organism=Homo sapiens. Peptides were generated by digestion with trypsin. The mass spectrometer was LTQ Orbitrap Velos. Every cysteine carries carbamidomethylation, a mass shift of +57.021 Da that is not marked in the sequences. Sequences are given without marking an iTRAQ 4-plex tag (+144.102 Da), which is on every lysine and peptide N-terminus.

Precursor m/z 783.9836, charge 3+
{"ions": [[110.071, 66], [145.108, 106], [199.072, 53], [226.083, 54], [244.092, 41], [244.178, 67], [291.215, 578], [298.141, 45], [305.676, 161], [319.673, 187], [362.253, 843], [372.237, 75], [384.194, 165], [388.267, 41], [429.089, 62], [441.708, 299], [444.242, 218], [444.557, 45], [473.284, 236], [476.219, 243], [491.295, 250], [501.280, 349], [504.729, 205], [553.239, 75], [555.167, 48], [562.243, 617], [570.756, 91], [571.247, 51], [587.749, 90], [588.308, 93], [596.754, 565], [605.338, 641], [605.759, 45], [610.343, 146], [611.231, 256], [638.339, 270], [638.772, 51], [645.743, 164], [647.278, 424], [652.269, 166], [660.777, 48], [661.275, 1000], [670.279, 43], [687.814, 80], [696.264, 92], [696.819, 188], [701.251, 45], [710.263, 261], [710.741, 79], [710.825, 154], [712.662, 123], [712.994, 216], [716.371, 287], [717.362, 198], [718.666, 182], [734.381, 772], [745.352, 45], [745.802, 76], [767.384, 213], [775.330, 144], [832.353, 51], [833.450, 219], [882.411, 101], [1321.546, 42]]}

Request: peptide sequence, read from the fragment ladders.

The uncharged mass of the precursor at m/z 783.9836 (3+) is 2348.929 Da.

y series | from C-terminus | start H2O + H+ (19.018):
y1 291.215: +272.197 = K(+144.10)
y2 362.253: +71.038 = A
y3 491.295: +129.042 = E
y4 605.338: +114.043 = N
y5 734.381: +129.043 = E
y6 833.450: +99.069 = V
From: last y ion; to: whole peptide (MH+); difference: 1516.49 = an open gap

Starting from a proton (1.007), the b series reads from the N-terminus:
b1 244.178: +243.171 = V with the terminal +144.10
b2 372.237: +128.059 = Q
b3 501.280: +129.043 = E
b4 638.339: +137.059 = H
b5 767.384: +129.045 = E
b6 882.411: +115.027 = D

Between the cleavages of b 882.411 and y 833.450, by the precursor mass: 635.08 = an open gap

That gives VQEHED(635.08 Da)VENEAK; these steps do not settle the rest.

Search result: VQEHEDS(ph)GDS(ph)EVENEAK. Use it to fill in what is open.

635.08 Da is S(ph)GDS(ph)E, whose residues add up to 635.088.
Its calculated mass is 2348.929 Da, and the precursor gives 2348.929.

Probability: 0.99
Peak identities:
- H immonium, 110.071
- tag ion, 145.108
- internal-EN-H2O, 226.083
- internal-EN, 244.092
- b1, 244.178
- y1, 291.215
- b4++, 319.673
- y2, 362.253
- b2, 372.237
- b5++, 384.194
- b6++, 441.708
- a3, 473.284
- b7-H3PO4++, 476.219
- y3, 491.295
- b3, 501.280
- b8-H3PO4++, 504.729
- b9-H3PO4++, 562.243
- y4-NH3, 588.308
- y4, 605.338
- a4, 610.343
- b9++, 611.231
- b4, 638.339
- b10-H3PO4++, 645.743
- b11-H3PO4++, 710.263
- y5-H2O, 716.371
- y5-NH3, 717.362
- y5, 734.381
- b5, 767.384
- y6, 833.450
- b6, 882.411